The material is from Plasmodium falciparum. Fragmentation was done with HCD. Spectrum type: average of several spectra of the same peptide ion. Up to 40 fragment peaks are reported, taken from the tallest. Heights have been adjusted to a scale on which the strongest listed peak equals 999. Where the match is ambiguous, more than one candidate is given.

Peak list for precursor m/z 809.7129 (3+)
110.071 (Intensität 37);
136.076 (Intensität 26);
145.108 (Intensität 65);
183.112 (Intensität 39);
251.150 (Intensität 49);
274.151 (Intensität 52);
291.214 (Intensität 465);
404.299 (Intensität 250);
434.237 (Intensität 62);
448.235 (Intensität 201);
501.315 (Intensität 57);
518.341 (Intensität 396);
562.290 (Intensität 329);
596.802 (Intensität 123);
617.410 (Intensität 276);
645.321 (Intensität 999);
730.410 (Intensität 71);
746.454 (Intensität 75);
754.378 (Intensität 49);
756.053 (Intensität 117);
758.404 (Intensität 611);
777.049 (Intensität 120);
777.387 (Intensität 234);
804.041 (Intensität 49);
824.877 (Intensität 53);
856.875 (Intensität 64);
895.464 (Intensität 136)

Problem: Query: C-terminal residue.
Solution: K = lysine.

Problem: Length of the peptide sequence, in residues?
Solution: A total of 17 residues.

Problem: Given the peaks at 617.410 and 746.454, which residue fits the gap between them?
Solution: Gap: 129.044 | Match: glutamate (E) | Residue mass: 129.043

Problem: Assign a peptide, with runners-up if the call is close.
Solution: (+144.10)-ELEEIHIDS(+79.97)M(+15.99)DEEVNIK(+144.10) [0.99]

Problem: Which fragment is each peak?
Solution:
110.071 immonium H
145.108 cleaved tag
251.150 int IH
274.151 b1+
291.214 y1+
404.299 y2+
448.235 b6++
501.315 y3-NH3+
518.341 y3+
562.290 b8++
596.802 b9-H3PO4++
617.410 y4+
645.321 b4+
730.410 a5+
746.454 y5+
758.404 b5+
777.049 precursor-H3PO4+++
777.387 precursor-H3PO4+++ M+1
804.041 precursor-NH3+++
856.875 b13-H3PO4++
895.464 b6+

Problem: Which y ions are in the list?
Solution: y1, y2, y3, y4 and y5.

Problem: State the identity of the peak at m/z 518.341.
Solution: Identity of m/z 518.341: y3+ - the last 3 residues (NIK), charge 1+.

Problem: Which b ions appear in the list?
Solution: b1, b4, b5, b6 and b8.